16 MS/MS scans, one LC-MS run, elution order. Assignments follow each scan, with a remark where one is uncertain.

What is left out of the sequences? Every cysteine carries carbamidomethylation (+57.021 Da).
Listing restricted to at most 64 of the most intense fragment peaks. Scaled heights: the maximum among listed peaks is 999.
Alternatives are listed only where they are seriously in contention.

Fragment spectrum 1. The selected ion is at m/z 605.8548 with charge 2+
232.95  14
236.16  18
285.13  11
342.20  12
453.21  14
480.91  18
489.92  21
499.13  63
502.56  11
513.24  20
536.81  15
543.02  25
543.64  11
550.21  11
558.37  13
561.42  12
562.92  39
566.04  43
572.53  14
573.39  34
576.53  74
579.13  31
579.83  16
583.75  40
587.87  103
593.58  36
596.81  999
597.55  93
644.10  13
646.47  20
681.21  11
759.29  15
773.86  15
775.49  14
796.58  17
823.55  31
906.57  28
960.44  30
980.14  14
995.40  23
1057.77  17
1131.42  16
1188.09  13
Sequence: unassigned

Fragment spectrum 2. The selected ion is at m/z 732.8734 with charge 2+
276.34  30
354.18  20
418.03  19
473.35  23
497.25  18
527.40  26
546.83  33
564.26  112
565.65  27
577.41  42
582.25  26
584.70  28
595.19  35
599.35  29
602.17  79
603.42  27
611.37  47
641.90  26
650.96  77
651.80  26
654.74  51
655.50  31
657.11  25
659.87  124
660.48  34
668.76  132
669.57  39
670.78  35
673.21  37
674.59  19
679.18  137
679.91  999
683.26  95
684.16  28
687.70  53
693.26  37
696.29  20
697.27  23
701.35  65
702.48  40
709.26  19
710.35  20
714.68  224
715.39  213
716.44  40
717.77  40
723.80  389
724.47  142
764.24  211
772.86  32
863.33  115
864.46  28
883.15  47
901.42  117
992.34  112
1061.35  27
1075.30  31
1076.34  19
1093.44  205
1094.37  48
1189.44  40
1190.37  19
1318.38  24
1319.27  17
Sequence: VGSKTEVAECKEK, probability 99%
Protein: General transcription factor 3C polypeptide 4 (GTF3C4, Q9UKN8)
Protein's organism: Homo sapiens
Order not fixed by the main ion series: V1-G2
Fragment ions: y4 = 564.26, y5 = 693.26, y6 = 764.24, y7 = 863.33, y8 = 992.34, y9 = 1093.44, y10^2 = 611.37, y11^2 = 654.74, b6 = 602.17, b7 = 701.35, b9 = 901.42, b10 = 1061.35, b11 = 1189.44, b12^2 = 659.87, b4-H2O = 354.18, b7-H2O or y12^2 = 683.26, prec-H2O^2 = 723.80, y7 isotope = 864.46, y9 isotope = 1094.37, b11 isotope = 1190.37

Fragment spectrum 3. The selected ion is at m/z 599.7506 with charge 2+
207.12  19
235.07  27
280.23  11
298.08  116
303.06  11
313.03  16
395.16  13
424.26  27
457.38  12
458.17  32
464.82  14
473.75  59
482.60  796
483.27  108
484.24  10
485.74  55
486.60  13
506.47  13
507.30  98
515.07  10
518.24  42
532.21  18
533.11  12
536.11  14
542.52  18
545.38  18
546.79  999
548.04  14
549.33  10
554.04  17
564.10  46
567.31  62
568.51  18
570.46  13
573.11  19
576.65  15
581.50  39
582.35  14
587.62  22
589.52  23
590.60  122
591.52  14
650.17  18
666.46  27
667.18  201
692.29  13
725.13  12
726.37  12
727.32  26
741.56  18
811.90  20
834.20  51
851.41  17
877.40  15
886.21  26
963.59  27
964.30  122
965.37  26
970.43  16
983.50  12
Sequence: unidentified

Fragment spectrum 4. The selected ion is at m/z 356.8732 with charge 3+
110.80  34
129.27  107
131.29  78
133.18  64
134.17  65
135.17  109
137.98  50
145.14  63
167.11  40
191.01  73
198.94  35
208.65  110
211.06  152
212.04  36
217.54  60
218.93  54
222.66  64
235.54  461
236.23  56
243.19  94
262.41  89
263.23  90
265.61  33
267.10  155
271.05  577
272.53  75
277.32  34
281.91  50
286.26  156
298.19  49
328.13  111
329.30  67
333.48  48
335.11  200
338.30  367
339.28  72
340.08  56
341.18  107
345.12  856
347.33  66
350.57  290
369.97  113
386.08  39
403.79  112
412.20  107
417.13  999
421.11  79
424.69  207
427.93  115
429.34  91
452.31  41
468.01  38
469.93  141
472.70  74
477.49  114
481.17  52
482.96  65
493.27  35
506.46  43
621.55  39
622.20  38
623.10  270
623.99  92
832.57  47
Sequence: unidentified

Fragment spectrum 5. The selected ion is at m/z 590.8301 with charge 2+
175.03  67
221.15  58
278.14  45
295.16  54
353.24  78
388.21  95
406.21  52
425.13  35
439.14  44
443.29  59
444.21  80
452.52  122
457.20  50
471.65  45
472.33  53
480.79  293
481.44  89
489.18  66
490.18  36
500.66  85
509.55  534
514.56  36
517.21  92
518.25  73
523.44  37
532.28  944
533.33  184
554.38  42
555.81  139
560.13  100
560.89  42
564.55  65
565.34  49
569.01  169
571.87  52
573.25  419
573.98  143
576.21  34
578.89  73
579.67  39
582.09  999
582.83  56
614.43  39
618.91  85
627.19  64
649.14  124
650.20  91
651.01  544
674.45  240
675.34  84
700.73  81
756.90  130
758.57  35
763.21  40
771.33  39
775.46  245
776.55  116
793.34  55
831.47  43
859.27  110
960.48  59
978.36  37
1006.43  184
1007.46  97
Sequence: no reliable match

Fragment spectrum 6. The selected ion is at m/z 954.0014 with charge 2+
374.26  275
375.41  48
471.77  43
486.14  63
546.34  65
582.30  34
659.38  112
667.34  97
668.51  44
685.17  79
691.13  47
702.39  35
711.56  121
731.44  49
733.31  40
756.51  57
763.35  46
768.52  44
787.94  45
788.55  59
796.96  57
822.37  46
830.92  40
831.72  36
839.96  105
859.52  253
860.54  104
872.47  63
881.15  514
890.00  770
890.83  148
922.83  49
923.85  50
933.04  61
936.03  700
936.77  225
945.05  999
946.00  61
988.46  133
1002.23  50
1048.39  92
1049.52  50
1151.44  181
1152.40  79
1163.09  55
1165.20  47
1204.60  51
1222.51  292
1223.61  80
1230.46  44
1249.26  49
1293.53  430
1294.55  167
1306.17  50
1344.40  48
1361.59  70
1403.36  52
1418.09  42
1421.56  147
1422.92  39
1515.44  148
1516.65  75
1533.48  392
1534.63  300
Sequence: EVSGIKAAYEAELGDARK, probability 99%
Protein: Prelamin-A/C (LMNA, P02545)
Protein's organism: Homo sapiens
Order not fixed by the main ion series: E1-V2, S3-I5, A11-E12, G14-D15, A16-R17
Fragment ions: y3 = 374.26, y5 = 546.34, y6 = 659.38, y8 = 859.52, y9 = 988.46, y10 = 1151.44, y11 = 1222.51, y12 = 1293.53, y13 = 1421.56, y13^2 = 711.56, y16^2 = 839.96, b5 = 486.14, b7 = 685.17, b8 = 756.51, b10 = 1048.39, b13 = 1361.59, b15 = 1533.48, b17^2 = 881.15, y11-H2O = 1204.60, b7-H2O = 667.34, b12-H2O = 1230.46, b15-H2O = 1515.44, prec-H2O^2 = 945.05, y3 isotope = 375.41, b7-H2O isotope = 668.51, y8 isotope = 860.54, b10 isotope = 1049.52, y10 isotope = 1152.40, y11 isotope = 1223.61, y12 isotope = 1294.55

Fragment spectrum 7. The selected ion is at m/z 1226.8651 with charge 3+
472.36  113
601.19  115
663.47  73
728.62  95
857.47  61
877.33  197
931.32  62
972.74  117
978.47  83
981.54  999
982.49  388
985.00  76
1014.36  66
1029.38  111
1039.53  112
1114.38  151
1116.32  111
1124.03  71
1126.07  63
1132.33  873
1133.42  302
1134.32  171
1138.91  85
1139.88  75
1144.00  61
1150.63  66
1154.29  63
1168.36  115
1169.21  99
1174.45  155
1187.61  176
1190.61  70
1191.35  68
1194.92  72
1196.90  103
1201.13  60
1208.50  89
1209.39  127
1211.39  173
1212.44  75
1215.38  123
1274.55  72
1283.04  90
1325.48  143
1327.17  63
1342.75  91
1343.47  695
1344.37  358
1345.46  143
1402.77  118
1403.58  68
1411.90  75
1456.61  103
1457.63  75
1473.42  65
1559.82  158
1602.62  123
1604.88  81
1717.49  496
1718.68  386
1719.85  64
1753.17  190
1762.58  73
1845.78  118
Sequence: SSERTPGAATASASGAAEDGACGCLPNPGTFEECHR, probability 99%
Protein: Mitochondrial import receptor subunit TOM40 homolog (TOMM40, O96008)
Protein's organism: Homo sapiens
Order not fixed by the main ion series: S1-E3, R4-T5, P6-A9, T10-A11, A17-E18, G20-A21, C22-C24, P26-N27, P28-G29, F31-E32, C34-R36
Fragment ions: y3 = 472.36, y4 = 601.19, y6 = 877.33, y7 = 978.47, y9 = 1132.33, y11 = 1343.47, y12 = 1456.61, y17^2 = 981.54, y20^2 = 1138.91, y21^2 = 1174.45, y27^2 = 1411.90, y31^2 = 1559.82, y33^3 = 1126.07, b9 = 857.47, b11 = 1029.38, b12 = 1116.32, b13 = 1187.61, b14 = 1274.55, b18 = 1602.62, b19 = 1717.49, b21 = 1845.78, b25^2 = 1168.36, y9-H2O = 1114.38, b26-NH3^2 or b26-H2O^2 = 1208.50, y25^2 or y11-H2O = 1325.48, b16 or y27-H2O^2 = 1402.77, y34^2 or b35^2 = 1753.17, y9 isotope = 1133.42, y11 isotope = 1344.37, y12 isotope = 1457.63, b19 isotope = 1718.68

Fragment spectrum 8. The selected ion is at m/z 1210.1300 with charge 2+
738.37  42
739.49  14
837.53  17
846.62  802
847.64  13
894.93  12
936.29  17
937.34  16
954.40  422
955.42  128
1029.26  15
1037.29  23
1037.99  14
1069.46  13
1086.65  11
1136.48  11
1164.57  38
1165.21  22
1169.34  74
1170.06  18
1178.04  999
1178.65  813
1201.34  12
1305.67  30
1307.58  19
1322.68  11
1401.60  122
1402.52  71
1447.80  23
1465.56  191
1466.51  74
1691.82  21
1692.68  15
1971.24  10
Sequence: M[+15.9949]VVPGLDGAQIPRDPSQQELPR, probability 90%
Protein: Fatty acid synthase (FASN, P49327)
Protein's organism: Homo sapiens
Order not fixed by the main ion series: M1-V3, P4-D7, G8-D14, P15-R22
Fragment ions: y8 = 954.40, y15 = 1691.82, y15^2 = 846.62, y19^2 = 1037.29, b14 = 1465.56, y11-NH3 = 1305.67, b14-H2O = 1447.80, y8 isotope = 955.42, b14 isotope = 1466.51, y15 isotope = 1692.68

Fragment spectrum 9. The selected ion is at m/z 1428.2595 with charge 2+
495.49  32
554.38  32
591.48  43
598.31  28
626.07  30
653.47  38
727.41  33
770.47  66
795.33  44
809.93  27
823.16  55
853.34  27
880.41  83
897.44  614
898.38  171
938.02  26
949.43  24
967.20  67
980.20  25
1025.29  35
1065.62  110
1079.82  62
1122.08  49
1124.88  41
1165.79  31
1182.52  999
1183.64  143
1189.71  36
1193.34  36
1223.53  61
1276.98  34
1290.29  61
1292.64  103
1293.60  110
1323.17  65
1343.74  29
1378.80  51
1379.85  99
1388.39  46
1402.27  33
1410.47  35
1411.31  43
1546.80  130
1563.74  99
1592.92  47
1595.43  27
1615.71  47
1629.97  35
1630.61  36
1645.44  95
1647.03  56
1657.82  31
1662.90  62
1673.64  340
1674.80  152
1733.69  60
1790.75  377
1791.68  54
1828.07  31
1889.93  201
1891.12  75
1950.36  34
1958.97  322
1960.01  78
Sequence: KAVQGGGATPVVGAVQGPVPGMPPMTQAPR, probability 90%
Protein: U1 small nuclear ribonucleoprotein A (SNRPA, P09012)
Protein's organism: Homo sapiens
Order not fixed by the main ion series: K1-G7, A8-T9, P10-V11, G13-A14, Q16-G17, P18-V19, P20-G21, P23-R30
Fragment ions: y8 = 897.44, y11 = 1182.52, y13 = 1378.80, y15 = 1563.74, y16 = 1662.90, y18 = 1790.75, y19 = 1889.93, b7 = 598.31, b9 = 770.47, b12 = 1065.62, b15 = 1292.64, b19 = 1673.64, b21 = 1828.07, b22 = 1958.97, y5-H2O = 554.38, y8-NH3 = 880.41, b11-NH3 = 949.43, y15-NH3 or a18 = 1546.80, y8 isotope = 898.38, y11 isotope = 1183.64, b19 isotope = 1674.80, y18 isotope = 1791.68, y19 isotope = 1891.12, b22 isotope = 1960.01

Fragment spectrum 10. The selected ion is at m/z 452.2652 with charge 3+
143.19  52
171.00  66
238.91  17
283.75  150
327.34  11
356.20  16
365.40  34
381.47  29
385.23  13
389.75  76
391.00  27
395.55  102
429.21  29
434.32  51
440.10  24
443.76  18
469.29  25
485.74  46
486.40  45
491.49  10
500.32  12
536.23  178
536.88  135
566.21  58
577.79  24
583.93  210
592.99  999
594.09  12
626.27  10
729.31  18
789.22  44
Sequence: none found

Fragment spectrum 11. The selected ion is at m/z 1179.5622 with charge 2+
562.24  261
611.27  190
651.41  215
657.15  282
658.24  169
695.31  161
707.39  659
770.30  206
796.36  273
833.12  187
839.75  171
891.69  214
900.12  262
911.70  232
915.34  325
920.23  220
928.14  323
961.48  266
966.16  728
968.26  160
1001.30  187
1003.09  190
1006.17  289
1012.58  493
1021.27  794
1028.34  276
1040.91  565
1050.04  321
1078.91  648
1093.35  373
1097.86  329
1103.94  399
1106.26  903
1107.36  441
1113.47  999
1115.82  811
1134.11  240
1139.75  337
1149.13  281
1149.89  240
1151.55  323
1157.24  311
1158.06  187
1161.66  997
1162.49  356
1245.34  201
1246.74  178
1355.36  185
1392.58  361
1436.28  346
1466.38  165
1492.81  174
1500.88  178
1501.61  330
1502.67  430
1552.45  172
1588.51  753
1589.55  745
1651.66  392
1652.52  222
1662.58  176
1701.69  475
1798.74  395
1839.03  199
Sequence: TTDTTHLSSTEAFCVFYHLK, probability 99%
Protein: Proteasome assembly chaperone 1 (PSMG1, O95456)
Protein's organism: Homo sapiens
Order not fixed by the main ion series: D3-H6, S9-A12, Y17-H18, L19-K20
Fragment ions: y5 = 707.39, y8 = 1113.47, y12 = 1501.61, y13 = 1588.51, y14 = 1701.69, y18^2 = 1078.91, b6 = 657.15, b7 = 770.30, b12 = 1245.34, b13 = 1392.58, b14 = 1552.45, b15 = 1651.66, b16 = 1798.74, b16^2 = 900.12, b18^2 = 1050.04, y16-H2O^2 = 961.48, y13 isotope = 1589.55, b15 isotope = 1652.52

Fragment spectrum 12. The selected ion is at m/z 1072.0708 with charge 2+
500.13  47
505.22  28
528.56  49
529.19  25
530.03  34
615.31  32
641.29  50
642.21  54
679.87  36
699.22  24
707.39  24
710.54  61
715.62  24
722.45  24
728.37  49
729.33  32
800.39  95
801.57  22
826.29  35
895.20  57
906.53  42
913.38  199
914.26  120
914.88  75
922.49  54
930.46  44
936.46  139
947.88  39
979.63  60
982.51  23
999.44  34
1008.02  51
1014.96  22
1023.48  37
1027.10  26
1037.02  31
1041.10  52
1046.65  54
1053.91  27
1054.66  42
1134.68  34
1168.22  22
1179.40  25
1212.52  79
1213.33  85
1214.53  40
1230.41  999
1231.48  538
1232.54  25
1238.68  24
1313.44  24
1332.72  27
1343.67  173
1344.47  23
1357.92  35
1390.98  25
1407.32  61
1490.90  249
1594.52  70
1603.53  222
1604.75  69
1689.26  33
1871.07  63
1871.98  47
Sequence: GKSPGIIFIPGYLSYMNGTK, probability 99%
Protein: Palmitoyl-protein thioesterase ABHD10, mitochondrial (ABHD10, Q9NUJ1)
Protein's organism: Homo sapiens
Order not fixed by the main ion series: G1-K2, P4-I6, F8-I9, P10-K20
Fragment ions: y11 = 1230.41, y13 = 1490.90, y14 = 1603.53, y17 = 1871.07, y17^2 = 936.46, y18^2 = 979.63, a10 = 982.51, b8 or y7 = 800.39, y8 or b9 = 913.38, y11-NH3 or b12-NH3 = 1213.33, y12 or b13 = 1343.67, y11 isotope = 1231.48, y17 isotope = 1871.98

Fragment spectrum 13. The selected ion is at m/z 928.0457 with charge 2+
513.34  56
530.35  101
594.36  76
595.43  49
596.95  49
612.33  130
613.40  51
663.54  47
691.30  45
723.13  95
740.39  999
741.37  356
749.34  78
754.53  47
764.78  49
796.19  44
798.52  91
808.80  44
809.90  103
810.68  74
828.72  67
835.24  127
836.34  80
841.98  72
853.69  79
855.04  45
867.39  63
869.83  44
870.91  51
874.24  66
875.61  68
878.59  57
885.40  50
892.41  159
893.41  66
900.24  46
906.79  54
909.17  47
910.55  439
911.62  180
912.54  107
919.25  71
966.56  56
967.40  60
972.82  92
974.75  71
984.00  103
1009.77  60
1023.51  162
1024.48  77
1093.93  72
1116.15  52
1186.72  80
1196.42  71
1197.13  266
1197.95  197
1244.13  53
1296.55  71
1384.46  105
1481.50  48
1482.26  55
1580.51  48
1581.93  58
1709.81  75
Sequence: VSTALSCLLGLPLRVQK, probability 99%
Protein: RNA 3'-terminal phosphate cyclase (RTCA, O00442)
Protein's organism: Homo sapiens
Order not fixed by the main ion series: T3-L8, P12-L13, R14-K17
Fragment ions: y4 = 530.35, y6 = 740.39, y7 = 853.69, y8 = 910.55, y9 = 1023.51, y15^2 = 835.24, y16^2 = 878.59, y4-NH3 = 513.34, a7 = 691.30, y6 isotope = 741.37, y8 isotope = 911.62, y9 isotope = 1024.48

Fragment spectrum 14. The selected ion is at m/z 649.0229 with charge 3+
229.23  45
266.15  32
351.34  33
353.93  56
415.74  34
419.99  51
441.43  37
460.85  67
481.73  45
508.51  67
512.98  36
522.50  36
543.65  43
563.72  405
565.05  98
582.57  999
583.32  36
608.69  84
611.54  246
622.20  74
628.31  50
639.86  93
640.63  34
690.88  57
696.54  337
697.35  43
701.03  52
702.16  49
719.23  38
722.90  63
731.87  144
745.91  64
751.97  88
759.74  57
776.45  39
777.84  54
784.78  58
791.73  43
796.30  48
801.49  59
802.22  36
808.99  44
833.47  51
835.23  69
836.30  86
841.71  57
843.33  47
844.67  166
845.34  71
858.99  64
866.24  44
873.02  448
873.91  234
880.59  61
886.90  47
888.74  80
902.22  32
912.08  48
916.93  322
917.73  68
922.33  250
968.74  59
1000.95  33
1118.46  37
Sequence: not identified

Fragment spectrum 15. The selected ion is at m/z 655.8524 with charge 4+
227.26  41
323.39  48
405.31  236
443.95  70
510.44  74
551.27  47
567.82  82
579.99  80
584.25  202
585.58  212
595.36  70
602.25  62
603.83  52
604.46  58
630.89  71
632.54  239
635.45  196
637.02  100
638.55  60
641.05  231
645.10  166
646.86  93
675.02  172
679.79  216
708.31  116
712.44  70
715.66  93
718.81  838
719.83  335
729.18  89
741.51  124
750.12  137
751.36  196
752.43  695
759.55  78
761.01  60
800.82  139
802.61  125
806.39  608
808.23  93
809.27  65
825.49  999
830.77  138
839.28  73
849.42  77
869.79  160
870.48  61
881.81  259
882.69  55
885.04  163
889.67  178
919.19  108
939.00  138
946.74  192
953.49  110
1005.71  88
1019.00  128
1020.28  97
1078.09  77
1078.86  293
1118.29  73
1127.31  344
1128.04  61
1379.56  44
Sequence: unidentified

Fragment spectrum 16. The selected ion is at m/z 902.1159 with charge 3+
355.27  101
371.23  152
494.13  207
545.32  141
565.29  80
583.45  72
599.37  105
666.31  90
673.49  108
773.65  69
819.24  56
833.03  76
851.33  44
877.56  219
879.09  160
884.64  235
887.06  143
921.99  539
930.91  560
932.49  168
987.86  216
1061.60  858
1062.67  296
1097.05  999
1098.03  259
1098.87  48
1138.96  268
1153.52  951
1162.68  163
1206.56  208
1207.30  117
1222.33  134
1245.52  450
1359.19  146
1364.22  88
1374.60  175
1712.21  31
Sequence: TLALLAFDSPEESPFGDLLHTM[+15.9949]QR, probability 90%
Protein: Glucose-induced degradation protein 8 homolog (GID8, Q9NWU2)
Protein's organism: Homo sapiens
Order not fixed by the main ion series: T1-L2, A3-L4, P10-E11, E12-S13, P14-R24
Fragment ions: y11^2 = 666.31, y13^2 = 773.65, y16^2 = 930.91, y17^2 = 987.86, y18^2 = 1061.60, y19^2 = 1097.05, y20^2 = 1153.52, y22^2 = 1245.52, b6 = 583.45, b9 = 932.49, b13 = 1374.60, b6-H2O = 565.29, a4 = 371.23, y15^2 or b17-H2O^2 = 887.06

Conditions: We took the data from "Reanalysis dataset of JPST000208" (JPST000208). Taxonomy: Homo sapiens. Recorded for this sample: material: cultured cells; health: colorectal cancer; mixed cell lines: SW480 (non-metastatic) and SW620 (metastatic). Protein cleavage by trypsin. Spectra were acquired on LTQ Orbitrap Velos. Fragment tolerance: 0.5 m/z.